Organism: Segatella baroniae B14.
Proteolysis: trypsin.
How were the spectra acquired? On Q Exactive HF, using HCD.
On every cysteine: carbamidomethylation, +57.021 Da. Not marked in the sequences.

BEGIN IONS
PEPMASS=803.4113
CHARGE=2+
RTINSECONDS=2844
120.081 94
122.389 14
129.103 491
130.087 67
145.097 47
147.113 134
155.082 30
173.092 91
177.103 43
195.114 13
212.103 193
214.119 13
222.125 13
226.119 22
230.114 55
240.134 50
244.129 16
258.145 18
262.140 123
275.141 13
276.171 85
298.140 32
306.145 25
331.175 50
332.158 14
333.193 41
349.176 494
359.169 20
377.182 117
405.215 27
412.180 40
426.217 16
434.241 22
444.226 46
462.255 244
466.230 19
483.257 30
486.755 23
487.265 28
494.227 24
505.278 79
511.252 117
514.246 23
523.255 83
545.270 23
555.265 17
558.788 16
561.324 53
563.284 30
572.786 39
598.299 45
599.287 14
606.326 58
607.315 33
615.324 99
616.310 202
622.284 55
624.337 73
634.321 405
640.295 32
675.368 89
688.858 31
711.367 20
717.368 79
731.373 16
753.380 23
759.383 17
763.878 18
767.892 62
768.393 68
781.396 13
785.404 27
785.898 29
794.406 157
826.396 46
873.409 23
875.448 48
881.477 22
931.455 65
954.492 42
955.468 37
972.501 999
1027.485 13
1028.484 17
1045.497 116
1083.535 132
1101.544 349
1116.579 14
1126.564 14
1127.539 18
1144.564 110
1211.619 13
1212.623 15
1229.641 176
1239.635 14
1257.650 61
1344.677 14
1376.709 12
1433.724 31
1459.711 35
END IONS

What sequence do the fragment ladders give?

Given a precursor m/z of 803.4113 and a charge of 2+, the neutral mass equals 1604.808 Da.

With water plus a proton (19.018) as the starting point, the y ladder from the C-terminus reads:
y1 147.113: +128.095 = K
y2 262.140: +115.027 = D
y3 349.176: +87.036 = S
y4 462.255: +113.079 = L/I
y5 561.324: +99.069 = V
y6 675.368: +114.044 = N
y8 875.448: +200.080 = a gap that may be A + E (this step gives no order)
y9 972.501: +97.053 = P
y10 1101.544: +129.043 = E
y11 1229.641: +128.097 = K
y12 1376.709: +147.068 = F
y13 1433.724: +57.015 = G
Intact peptide (MH+) less the final y ion: 172.09 = a gap that may be A + T (this step gives no order)

Series: b; read from: N-terminus; start: a proton (1.007):
b2 173.092: +172.085 = a gap that may be A + T (this step gives no order)
b3 230.114: +57.022 = G
b4 377.182: +147.068 = F
b5 505.278: +128.096 = K
b6 634.321: +129.043 = E
b7 731.373: +97.052 = P
b9 931.455: +200.082 = a gap that may be A + E (this step gives no order)
b10 1045.497: +114.042 = N
b11 1144.564: +99.067 = V
b12 1257.650: +113.086 = L/I
b13 1344.677: +87.027 = S
b14 1459.711: +115.034 = D
MH+ - H2O - last b ion: 128.09 = K

Partial sequence: (172.085 Da)GFKEP(200.082 Da)NVLSDK. L = Leu or Ile.

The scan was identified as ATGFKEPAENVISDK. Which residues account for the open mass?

Gap 172.085 -> AT (172.085)
Gap 200.082 -> AE (200.080)
The peptide's calculated mass is 1604.805 Da.

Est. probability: 99%
What each peak is: imm F (120.081); y1-H2O (129.103); y1-NH3 (130.087); a2 (145.097); y1 (147.113); b2-H2O (155.082); b2 (173.092); b3-H2O (212.103); internal NV (214.119); b3 (230.114); internal KE-H2O (240.134); y2-H2O (244.129); internal KE (258.145); y2 (262.140); internal FK (276.171); internal EPA (298.140); internal TGF (306.145); internal GFK (333.193); y3 (349.176); b4-H2O (359.169); b4 (377.182); internal FKE (405.215); internal PAEN (412.180); internal TGFK (434.241); y4 (462.255); b9(2+) (466.230); y9(2+) (486.755); b5-H2O (487.265); b5 (505.278); internal PAENV (511.252); b10-H2O(2+) (514.246); b10(2+) (523.255); y5 (561.324); b11(2+) (572.786); a6 (606.326); y11(2+) (615.324); b6-H2O (616.310); internal PAENVI (624.337); b6 (634.321); y6 (675.368); y12(2+) (688.858); y13(2+) (717.368); b7 (731.373); y14-NH3(2+) (759.383); y14(2+) (767.892); y14(2+) M+1 (768.393); precursor-H2O(2+) (794.406); y8 (875.448); b9 (931.455); y9-H2O (954.492); y9-NH3 (955.468); y9 (972.501); b10-H2O (1027.485); b10 (1045.497); y10-H2O (1083.535); y10 (1101.544); b11-H2O (1126.564); b11-NH3 (1127.539); b11 (1144.564); y11-H2O (1211.619); y11-NH3 (1212.623); y11 (1229.641); b12-H2O (1239.635); b12 (1257.650); b13 (1344.677); y12 (1376.709); y13 (1433.724); b14 (1459.711)